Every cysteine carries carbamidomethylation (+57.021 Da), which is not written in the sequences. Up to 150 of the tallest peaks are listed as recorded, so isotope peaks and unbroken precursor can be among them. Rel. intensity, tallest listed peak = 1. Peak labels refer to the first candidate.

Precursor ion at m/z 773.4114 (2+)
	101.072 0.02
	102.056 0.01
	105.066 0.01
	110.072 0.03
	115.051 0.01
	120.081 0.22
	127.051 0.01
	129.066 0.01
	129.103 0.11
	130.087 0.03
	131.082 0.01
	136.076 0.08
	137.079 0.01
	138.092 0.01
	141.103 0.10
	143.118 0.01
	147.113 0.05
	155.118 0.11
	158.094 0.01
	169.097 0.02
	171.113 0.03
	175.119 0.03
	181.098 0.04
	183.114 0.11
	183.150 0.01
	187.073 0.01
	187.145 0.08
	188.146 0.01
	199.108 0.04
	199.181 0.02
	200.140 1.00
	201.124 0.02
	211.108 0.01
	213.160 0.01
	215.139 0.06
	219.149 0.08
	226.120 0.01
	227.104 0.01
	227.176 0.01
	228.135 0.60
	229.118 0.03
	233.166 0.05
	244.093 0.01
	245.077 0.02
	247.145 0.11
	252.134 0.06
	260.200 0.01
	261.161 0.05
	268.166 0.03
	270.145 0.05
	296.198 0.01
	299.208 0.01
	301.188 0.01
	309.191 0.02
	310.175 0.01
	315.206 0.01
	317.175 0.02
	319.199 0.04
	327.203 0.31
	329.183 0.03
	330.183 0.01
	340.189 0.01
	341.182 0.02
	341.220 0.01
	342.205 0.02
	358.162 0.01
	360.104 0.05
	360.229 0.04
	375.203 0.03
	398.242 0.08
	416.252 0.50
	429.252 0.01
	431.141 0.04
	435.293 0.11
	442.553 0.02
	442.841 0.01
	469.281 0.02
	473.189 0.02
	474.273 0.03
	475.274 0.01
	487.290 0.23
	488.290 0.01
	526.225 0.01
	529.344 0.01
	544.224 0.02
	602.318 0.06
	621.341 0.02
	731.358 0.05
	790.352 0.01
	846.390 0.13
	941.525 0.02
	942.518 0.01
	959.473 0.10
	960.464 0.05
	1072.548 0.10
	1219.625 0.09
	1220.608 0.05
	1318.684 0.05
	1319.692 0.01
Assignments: {"147.113": "y1", "319.199": "y3", "416.252": "y4", "487.290": "y5", "602.318": "y6", "731.358": "y7", "846.390": "y8", "959.473": "y9", "1072.548": "y10", "1219.625": "y11", "1318.684": "y12", "228.135": "b2", "327.203": "b3", "474.273": "b4", "129.103": "y1-H2O", "130.087": "y1-NH3", "201.124": "y2-NH3", "301.188": "y3-H2O", "398.242": "y4-H2O", "469.281": "y5-H2O", "211.108": "b2-NH3", "309.191": "b3-H2O", "310.175": "b3-NH3", "200.140": "a2", "299.208": "a3", "141.103": "AP-CO internal", "169.097": "AP internal", "171.113": "PT-CO internal", "181.098": "PT-H2O internal", "187.073": "DA internal", "199.108": "PT internal", "199.181": "LL-CO internal", "213.160": "IV internal", "219.149": "VF-CO internal", "227.176": "LL internal", "229.118": "LD internal", "233.166": "FL-CO internal", "245.077": "DE internal", "247.145": "VF internal", "252.134": "APT-H2O internal", "261.161": "FL internal", "270.145": "APT internal", "341.182": "APTA internal", "342.205": "LLD internal", "358.162": "LDE internal", "360.104": "DED internal", "360.229": "IVF internal", "431.141": "DEDA internal", "473.189": "LDED internal", "102.056": "immonium E", "120.081": "immonium F", "475.274": "b4+i", "488.290": "y5+i", "1319.692": "y12+i"}
Top hit: NIVFLLDEDAPTAK
Match confidence: very high, 99%
Cleavages seen: 11 of 13

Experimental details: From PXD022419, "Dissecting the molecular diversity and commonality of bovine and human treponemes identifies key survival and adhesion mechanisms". Conditions of this sample: material: cell pellet. The proteins underwent trypsin digestion. Instrument for these spectra: Q Exactive.